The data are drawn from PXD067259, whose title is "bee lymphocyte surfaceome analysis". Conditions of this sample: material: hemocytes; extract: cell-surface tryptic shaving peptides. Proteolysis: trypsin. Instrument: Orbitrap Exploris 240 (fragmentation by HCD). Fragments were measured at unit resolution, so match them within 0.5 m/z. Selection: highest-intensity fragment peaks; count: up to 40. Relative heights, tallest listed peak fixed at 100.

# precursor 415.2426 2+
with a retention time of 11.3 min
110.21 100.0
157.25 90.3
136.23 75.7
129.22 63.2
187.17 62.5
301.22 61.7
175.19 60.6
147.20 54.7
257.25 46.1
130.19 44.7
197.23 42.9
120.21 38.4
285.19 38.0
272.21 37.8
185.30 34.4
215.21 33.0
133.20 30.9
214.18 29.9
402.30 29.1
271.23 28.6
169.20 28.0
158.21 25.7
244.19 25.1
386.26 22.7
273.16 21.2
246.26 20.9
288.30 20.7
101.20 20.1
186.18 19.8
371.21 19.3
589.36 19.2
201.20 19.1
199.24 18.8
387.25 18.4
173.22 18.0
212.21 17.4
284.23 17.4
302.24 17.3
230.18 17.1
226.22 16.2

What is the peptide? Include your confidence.
- VDGVNVVK 95%

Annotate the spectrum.
129.22 → y1-H2O+
187.17 → a2+
147.20 → y1+
197.23 → b2-H2O+
272.21 → b3+
215.21 → b2+
244.19 → a3+
246.26 → y2+
371.21 → b4+
230.18 → y4++

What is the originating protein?
Laminin subunit alpha (LOC412663, A0A7M7MR84), residues 2955 to 2962.

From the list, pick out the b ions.
b2, b3 and b4.

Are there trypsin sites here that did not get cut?
No.

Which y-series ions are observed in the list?
y1, y2 and y4.